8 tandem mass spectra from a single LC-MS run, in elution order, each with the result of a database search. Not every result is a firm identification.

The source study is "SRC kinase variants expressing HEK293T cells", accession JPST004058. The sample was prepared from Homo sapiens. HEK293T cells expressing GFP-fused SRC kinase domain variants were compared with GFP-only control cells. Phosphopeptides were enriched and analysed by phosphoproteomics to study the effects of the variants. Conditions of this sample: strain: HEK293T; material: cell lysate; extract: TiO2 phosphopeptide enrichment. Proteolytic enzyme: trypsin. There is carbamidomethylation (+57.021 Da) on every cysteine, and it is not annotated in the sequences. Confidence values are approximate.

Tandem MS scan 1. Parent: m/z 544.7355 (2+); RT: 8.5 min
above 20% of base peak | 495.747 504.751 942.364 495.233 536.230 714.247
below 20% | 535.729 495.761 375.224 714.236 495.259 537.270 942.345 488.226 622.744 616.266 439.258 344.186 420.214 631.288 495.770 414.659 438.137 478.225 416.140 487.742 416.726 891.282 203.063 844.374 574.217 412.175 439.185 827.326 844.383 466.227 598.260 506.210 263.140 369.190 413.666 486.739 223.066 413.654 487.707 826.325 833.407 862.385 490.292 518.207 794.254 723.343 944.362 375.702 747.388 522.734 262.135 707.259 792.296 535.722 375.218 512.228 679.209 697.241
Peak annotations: 262.135 -> y2, 375.224 -> y3, 714.247 -> b6, 827.326 -> b7, 942.364 -> b8, 414.659 -> y7-NH3++, 616.266 -> b6-H3PO4, 844.383 -> b8-H3PO4, 495.747 -> precursor-H3PO4++, 535.729 -> precursor-H2O++, 536.230 -> precursor-NH3++
Hits:
1) SRS(+79.97)TSDLDK, probability 35%
2) S(+79.97)RSTSDLDK, probability 25%
3) SRST(+79.97)SDLDK, probability 15%
4) SRSTS(+79.97)DLDK, probability 10%
Protein: Centrosomal protein of 192 kDa (CEP192, Q8TEP8) | Precursor neutral mass: 1087.456 Da

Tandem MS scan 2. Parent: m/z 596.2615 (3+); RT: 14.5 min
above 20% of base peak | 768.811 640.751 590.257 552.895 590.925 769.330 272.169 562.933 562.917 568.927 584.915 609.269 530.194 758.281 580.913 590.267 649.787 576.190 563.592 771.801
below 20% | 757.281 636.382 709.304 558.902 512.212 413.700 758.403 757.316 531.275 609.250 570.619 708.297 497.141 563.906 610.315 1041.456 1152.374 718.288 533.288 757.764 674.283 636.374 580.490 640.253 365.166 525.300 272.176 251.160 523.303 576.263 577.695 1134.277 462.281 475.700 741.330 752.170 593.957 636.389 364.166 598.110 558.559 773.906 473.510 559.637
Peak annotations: 364.166 -> y3, 576.190 -> y9++, 640.253 -> y10++, 718.288 -> y12++, 768.811 -> y13++, 636.382 -> b6, 563.592 -> precursor-H3PO4+++, 590.257 -> precursor-H2O+++
Hits:
1) IHTGVKPY(+79.97)GCTECGK, probability 90%
Mods: phosphorylation on Y8 | Mass error: +2.6 ppm | Intensity explained: 20% | Protein: Zinc finger protein 331 (ZNF331, Q9NQX6) | Precursor neutral mass: 1785.763 Da | Stretches of unproven order: I1-H2, G4-V5, P7-E12, C13-K15

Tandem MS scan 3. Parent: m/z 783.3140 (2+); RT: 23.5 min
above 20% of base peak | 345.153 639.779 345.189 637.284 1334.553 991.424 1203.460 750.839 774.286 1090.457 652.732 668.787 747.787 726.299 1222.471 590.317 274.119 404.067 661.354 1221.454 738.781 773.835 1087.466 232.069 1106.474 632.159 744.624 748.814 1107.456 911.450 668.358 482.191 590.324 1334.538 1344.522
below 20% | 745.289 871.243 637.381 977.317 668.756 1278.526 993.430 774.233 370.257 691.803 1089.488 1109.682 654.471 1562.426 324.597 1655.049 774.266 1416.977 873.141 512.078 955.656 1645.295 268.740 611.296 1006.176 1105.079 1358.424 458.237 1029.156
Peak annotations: 590.317 -> y6, 661.354 -> y7, 991.424 -> y9, 1221.454 -> y11, 1334.553 -> y12, 747.787 -> y13++, 345.153 -> b3, 1203.460 -> y11-H2O, 738.781 -> y13-H2O++
Hits:
1) ACLDDSY(+79.97)ASGEGLK, probability 85%
Mods: phosphorylation on Y7 | Mass error: +1.1 ppm | Intensity explained: 26% | Protein: IQ motif and SEC7 domain-containing protein 1 (IQSEC1, Q6DN90) | Precursor neutral mass: 1564.613 Da | Stretches of unproven order: S6-Y7, S9-K14

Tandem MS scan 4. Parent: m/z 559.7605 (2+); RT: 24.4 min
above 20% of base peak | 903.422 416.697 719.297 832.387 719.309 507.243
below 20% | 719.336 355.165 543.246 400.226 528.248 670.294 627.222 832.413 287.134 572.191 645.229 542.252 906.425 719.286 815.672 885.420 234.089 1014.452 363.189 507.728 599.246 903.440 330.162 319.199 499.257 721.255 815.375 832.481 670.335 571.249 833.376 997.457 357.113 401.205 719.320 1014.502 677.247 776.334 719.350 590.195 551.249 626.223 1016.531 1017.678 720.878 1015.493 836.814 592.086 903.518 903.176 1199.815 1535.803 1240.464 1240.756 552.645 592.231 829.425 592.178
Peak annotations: 363.189 -> y3, 719.297 -> y5, 832.387 -> y6, 416.697 -> y6++, 903.422 -> y7, 287.134 -> b3, 400.226 -> b4, 885.420 -> y7-H2O, 1014.452 -> y8-NH3, 507.243 -> y8-H2O++, 507.728 -> y8-NH3++, 626.223 -> b5-NH3, 551.249 -> precursor-NH3++, 599.246 -> int. IY(+79.97)LE
Hits:
1) SQAIY(+79.97)LESK, probability 98%
Mods: phosphorylation on Y5 | Mass error: +0.7 ppm | Intensity explained: 44% | Protein: Sin3 histone deacetylase corepressor complex component SDS3 (SUDS3, Q9H7L9) | Precursor neutral mass: 1117.506 Da | Stretches of unproven order: S1-Q2, Y5-L6, E7-K9

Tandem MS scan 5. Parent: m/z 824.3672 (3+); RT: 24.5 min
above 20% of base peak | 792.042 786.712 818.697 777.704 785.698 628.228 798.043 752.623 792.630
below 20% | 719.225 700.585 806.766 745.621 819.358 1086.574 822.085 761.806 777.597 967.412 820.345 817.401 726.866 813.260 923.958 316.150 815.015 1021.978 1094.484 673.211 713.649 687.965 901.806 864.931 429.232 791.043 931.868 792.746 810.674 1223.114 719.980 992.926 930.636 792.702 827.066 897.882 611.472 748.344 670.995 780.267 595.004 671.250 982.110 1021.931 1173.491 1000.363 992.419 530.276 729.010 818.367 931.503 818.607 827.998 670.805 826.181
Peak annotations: 628.228 -> y5, 1021.931 -> y17++, 316.150 -> b3, 429.232 -> b4, 530.276 -> b5, 992.419 -> y8-H2O, 818.367 -> precursor-H2O+++, 818.697 -> precursor-NH3+++
Hits:
1) DSLITPHVSRSST(+79.97)PRES(+79.97)PCGK, probability 15%
2) DSLITPHVSRS(+79.97)STPRES(+79.97)PCGK, probability 10%
3) DSLITPHVS(+79.97)RSSTPRES(+79.97)PCGK, probability 5%
4) DSLITPHVSRSS(+79.97)TPRES(+79.97)PCGK, probability 5%
Precursor neutral mass: 2470.080 Da

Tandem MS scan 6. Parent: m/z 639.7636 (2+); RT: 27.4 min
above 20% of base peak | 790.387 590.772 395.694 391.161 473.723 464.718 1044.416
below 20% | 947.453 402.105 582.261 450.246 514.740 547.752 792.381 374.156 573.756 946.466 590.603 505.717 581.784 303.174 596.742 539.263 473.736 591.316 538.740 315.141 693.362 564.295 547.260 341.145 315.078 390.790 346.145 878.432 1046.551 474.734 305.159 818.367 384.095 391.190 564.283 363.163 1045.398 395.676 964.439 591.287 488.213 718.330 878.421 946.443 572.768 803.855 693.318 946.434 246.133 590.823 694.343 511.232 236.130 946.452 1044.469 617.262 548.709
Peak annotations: 303.174 -> y2, 450.246 -> y3, 564.283 -> y4, 693.318 -> y5, 790.387 -> y6, 395.694 -> y6++, 1044.416 -> y8, 547.260 -> y4-NH3, 946.434 -> y8-H3PO4, 473.723 -> y8-H3PO4++, 391.161 -> b4-H3PO4, 488.213 -> b5-H3PO4, 617.262 -> b6-H3PO4, 590.772 -> precursor-H3PO4++, 341.145 -> int. PEN, 384.095 -> int. FSS(+79.97)-H2O, 402.105 -> int. FSS(+79.97)
Hits:
1) SFSS(+79.97)PENFQR, probability 55%
2) SFS(+79.97)SPENFQR, probability 40%
3) S(+79.97)FSSPENFQR, probability 5%
Protein: RNA-binding protein 7 (RBM7, Q9Y580) | Precursor neutral mass: 1277.513 Da

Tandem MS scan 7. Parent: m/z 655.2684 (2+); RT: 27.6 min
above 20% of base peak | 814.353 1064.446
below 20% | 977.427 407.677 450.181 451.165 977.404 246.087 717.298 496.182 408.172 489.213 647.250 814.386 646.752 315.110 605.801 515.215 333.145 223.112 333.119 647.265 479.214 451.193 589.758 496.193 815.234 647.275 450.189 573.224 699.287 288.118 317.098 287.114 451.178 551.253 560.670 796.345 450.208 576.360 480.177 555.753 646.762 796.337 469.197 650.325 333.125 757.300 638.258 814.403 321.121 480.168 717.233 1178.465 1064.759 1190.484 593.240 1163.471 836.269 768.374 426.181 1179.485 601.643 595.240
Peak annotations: 717.298 -> y5, 814.353 -> y6, 407.677 -> y6++, 977.404 -> y7, 489.213 -> y7++, 1064.446 -> y8, 1178.465 -> y9, 589.758 -> y9++, 246.087 -> b2, 333.125 -> b3, 496.182 -> b4, 593.240 -> b5, 836.269 -> b6, 699.287 -> y5-H2O, 796.337 -> y6-H2O, 315.110 -> b3-H2O, 646.752 -> precursor-NH3++, 647.250 -> precursor-NH3++ isotope
Hits:
1) MNSYPY(+79.97)LADR, probability 99%
Mods: phosphorylation on Y6 | Mass error: +1.0 ppm | Intensity explained: 56% | Protein: RNA-binding protein 7 (RBM7, Q9Y580) | Precursor neutral mass: 1308.522 Da | Stretches of unproven order: L7-R10

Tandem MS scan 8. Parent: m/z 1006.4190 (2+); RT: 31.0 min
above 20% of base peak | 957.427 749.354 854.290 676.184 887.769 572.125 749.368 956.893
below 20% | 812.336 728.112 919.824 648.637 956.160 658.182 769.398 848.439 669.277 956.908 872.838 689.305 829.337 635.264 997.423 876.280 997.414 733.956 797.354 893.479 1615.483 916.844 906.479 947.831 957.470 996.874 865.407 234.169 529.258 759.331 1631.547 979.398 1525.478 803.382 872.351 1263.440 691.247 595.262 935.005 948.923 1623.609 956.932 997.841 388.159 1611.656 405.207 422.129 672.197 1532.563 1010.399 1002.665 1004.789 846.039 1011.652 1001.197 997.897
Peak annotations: 405.207 -> y3, 749.368 -> y6, 848.439 -> y7, 997.414 -> b10, 1263.440 -> b12, 997.423 -> y8-H2O, 979.398 -> b10-H2O, 957.427 -> precursor-H3PO4++, 997.897 -> precursor-NH3++
Hits:
1) KGSSGNAS(+79.97)EVS(+79.97)VACLTER, probability 15%
2) KGSS(+79.97)GNAS(+79.97)EVSVACLTER, probability 10%
3) KGS(+79.97)SGNAS(+79.97)EVSVACLTER, probability 10%
4) KGSS(+79.97)GNASEVS(+79.97)VACLTER, probability 10%
Precursor neutral mass: 2010.823 Da